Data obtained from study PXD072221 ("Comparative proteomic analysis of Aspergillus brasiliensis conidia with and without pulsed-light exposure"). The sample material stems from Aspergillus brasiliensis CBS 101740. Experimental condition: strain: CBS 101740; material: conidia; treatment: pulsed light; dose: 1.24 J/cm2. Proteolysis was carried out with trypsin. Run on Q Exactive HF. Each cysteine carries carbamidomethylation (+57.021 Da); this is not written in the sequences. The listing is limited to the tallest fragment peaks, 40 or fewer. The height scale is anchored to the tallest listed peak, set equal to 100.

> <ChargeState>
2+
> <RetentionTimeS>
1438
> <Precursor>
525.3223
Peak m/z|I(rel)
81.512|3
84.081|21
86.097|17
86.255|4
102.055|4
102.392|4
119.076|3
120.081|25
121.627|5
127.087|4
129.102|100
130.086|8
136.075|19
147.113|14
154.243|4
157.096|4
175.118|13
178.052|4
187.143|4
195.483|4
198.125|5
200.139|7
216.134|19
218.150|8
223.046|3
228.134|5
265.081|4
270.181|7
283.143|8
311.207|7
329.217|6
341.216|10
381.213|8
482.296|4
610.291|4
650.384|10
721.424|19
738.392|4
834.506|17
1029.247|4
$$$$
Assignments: 147.113: y1, 218.150: y2, 381.213: y3, 650.384: y6, 721.424: y7, 834.506: y8, 216.134: b2, 329.217: b3, 129.102: y1-H2O, 130.086: y1-NH3, 200.139: y2-H2O, 198.125: b2-H2O, 311.207: b3-H2O, 228.134: internal AGV, 270.181: internal GVL, 341.216: internal LAGV, 84.081: immonium K-NH3, 86.097: immonium L/I, 136.075: immonium Y
Sequences that fit:
1) SKLAGVLYAK [confident, 99%]
Modifications: none
Elemental formula: C49H84N12O13
Calculated monoisotopic mass: 1048.6281 Da
Matched intensity: 73%
Bonds covered: 6 of 9
From protein: Retinol dehydrogenase 12 (ASPBRDRAFT_162852, A0A1L9U648)
Taxon: Aspergillus brasiliensis
Order not shown by the fragments: S1-K2, G5-L7